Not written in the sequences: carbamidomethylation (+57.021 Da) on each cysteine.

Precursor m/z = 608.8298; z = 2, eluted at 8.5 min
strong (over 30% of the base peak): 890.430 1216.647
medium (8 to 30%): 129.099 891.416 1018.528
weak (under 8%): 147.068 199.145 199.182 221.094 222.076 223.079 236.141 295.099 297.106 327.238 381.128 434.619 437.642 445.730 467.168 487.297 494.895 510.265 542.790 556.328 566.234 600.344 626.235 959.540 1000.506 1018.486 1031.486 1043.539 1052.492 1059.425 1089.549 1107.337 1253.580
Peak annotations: 467.168: y3 | 566.234: y4 | 890.430: y8 | 1018.528: y9 | 199.145: b2 | 327.238: b3 | 1216.647: parent
Possible identities:
1. VVKPGGIVCCK - 90%
PTMs: only the fixed ones | Theoretical neutral mass: 1215.6468 Da | Matched intensity: 56% | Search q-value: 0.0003 | Precursor neutral mass: 1215.645 Da | Order not shown by the fragments: P4-I7, C9-K11

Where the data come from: Sample details: organism: Schwanniomyces etchellsii; strain: CECT 11406; material: yeast cells. Digestion of the proteins employed trypsin. Data acquired on TripleTOF 6600+.